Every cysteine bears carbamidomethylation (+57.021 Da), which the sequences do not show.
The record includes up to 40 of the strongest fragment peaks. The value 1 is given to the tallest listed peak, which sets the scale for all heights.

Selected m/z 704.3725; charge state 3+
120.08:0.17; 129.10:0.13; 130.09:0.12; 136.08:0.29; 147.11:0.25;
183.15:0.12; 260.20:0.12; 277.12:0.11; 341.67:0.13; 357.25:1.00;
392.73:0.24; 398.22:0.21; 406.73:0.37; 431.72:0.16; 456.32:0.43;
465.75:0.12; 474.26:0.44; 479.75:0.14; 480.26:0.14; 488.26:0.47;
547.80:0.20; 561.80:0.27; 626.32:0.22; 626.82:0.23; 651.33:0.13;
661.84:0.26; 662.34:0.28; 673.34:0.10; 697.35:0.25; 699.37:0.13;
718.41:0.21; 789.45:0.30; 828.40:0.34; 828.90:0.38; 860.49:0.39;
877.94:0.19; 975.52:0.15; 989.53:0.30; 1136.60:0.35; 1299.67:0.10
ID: YRKHNLYFEAAFDVPLK, probability 99%
Formula: C101H147N25O25; Calculated monoisotopic mass: 2110.1000 Da; Precursor mass error: -2.0 ppm; Bond coverage: 11 of 16; Protein match: Biotinidase (BTD, P43251); Neutral mass: 2110.096 Da; Order taken from the database: Y1-N5, F12-D13
Assignments: {"147.11": "y1", "260.20": "y2", "357.25": "y3", "456.32": "y4", "718.41": "y6", "789.45": "y7", "860.49": "y8", "989.53": "y9", "1136.60": "y10", "1299.67": "y11", "699.37": "b5", "406.73": "b6²⁺", "975.52": "b7", "488.26": "b7²⁺", "561.80": "b8²⁺", "626.32": "b9²⁺", "661.84": "b10²⁺", "697.35": "b11²⁺", "828.40": "b13²⁺", "877.94": "b14²⁺", "129.10": "y1-H2O", "130.09": "y1-NH3", "341.67": "b5-NH3²⁺", "398.22": "b6-NH3²⁺", "479.75": "b7-NH3²⁺", "277.12": "internal FE", "120.08": "imm(F)", "136.08": "imm(Y)", "626.82": "b9²⁺ 13C", "662.34": "b10²⁺ 13C", "828.90": "b13²⁺ 13C"}

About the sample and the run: The sample was obtained from Homo sapiens. Peptides were generated by digestion with trypsin. Fragmentation used: HCD.